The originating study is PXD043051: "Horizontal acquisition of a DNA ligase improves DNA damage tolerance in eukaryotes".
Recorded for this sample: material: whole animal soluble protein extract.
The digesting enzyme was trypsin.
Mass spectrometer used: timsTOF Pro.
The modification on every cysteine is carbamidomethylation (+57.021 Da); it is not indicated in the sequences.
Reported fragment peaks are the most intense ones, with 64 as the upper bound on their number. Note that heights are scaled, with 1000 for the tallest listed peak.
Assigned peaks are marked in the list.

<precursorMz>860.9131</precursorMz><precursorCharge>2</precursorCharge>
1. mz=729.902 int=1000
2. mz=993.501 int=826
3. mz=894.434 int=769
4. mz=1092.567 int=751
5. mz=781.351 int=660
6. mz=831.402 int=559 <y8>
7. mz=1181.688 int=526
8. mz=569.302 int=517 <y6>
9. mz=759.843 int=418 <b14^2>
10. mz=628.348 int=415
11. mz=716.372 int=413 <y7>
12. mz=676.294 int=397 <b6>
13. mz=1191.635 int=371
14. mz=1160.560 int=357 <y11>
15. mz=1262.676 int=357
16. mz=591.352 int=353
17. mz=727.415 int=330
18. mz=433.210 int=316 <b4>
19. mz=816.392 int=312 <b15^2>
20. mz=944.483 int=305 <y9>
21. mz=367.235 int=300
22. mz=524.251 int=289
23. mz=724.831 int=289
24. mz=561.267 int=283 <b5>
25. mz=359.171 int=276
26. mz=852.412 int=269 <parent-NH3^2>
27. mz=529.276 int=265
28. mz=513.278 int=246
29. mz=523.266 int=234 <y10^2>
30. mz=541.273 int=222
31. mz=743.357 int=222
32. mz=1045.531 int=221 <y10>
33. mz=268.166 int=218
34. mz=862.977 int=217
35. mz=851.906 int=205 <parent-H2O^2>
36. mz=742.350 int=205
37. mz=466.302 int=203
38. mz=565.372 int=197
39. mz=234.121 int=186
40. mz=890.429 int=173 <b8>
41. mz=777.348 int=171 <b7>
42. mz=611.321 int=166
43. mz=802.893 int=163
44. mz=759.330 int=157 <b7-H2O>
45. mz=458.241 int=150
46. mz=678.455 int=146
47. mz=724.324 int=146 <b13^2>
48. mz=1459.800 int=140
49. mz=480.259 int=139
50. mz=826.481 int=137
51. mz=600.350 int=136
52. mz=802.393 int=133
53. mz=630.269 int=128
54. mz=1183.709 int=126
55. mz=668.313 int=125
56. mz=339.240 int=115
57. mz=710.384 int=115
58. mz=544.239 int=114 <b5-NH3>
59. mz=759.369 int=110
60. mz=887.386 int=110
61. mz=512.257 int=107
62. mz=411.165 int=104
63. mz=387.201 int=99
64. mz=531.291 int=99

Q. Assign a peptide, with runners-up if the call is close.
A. FGLDQDTIDFTGHALA - confident, 99%

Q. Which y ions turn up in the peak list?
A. y6, y7, y8, y9, y10 and y11.